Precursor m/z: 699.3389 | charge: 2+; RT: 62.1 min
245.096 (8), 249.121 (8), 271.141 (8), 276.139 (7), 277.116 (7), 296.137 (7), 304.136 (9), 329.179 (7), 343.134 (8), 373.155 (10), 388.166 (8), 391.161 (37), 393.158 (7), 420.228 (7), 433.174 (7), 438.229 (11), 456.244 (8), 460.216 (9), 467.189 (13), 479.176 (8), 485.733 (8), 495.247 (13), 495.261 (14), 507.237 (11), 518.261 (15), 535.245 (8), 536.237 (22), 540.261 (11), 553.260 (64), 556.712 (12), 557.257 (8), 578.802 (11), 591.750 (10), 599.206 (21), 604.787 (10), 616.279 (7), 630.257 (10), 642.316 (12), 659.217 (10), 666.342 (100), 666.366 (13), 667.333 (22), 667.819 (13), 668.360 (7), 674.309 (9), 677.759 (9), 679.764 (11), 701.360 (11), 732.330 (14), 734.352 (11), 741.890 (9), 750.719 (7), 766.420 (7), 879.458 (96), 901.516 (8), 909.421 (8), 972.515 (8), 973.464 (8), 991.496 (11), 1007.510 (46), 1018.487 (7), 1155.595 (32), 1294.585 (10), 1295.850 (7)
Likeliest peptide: NEFQNVLDQYK, 99%
Elemental formula: C62H92N16O21; Calculated monoisotopic mass: 1396.6623 Da; Bonds covered: 6 of 10; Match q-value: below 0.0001; From protein: GMP synthase [glutamine-hydrolyzing] (guaA, A5FHB4); Organism: Flavobacterium johnsoniae
Peaks accounted for:
438.229: y(3)
553.260: y(4)
666.342: y(5)
879.458: y(7)
1007.510: y(8)
642.316: y(10)++
391.161: b(3)
732.330: b(6)
535.245: y(4)-H2O
536.237: y(4)-NH3
495.261: y(8)-H2O++
373.155: b(3)-H2O
249.121: internal EF-CO
277.116: internal EF
456.244: internal VLDQ

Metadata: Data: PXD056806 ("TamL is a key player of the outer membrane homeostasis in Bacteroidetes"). Biological source: Flavobacterium johnsoniae. Recorded for this sample: medium: CYE medium. Proteins were proteolysed with trypsin. These spectra were measured on timsTOF Pro.